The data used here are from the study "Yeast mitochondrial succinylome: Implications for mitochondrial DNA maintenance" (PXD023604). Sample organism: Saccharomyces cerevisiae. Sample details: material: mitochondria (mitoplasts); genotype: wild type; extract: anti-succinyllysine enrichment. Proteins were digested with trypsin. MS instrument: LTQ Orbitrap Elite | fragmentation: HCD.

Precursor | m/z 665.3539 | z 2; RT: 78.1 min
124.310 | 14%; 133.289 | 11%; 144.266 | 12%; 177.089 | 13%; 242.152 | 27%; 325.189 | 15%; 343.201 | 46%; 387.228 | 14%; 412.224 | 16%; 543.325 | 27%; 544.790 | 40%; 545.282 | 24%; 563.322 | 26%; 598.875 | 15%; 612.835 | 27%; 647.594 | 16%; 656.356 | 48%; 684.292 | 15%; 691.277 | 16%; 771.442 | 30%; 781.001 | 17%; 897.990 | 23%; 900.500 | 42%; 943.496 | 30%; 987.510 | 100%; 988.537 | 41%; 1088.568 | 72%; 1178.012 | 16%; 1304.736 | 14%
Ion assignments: {"177.089": "y2", "387.228": "y4", "543.325": "y5", "771.442": "y6", "900.500": "y7", "987.510": "y8", "1088.568": "y9", "544.790": "y9 2+", "242.152": "b3", "343.201": "b4", "943.496": "b8", "612.835": "b11 2+", "325.189": "b4-H2O", "412.224": "b5-H2O", "656.356": "prec-H2O 2+"}
Possible peptides:
* AGLTSEK(+100.02)RPIAS [highly likely]
Mods: succinylation on K7 | Chemical formula: C56H96N16O21 | Error: -0.3 ppm | Explained intensity: 68% | Bonds covered: 8 of 11 | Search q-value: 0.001 | Protein: Heat shock protein 78, mitochondrial (HSP78, P33416) | Location: 525-536 | Specificity: one end was not made by the enzyme | Order taken from the database: A1-L3, P9-I10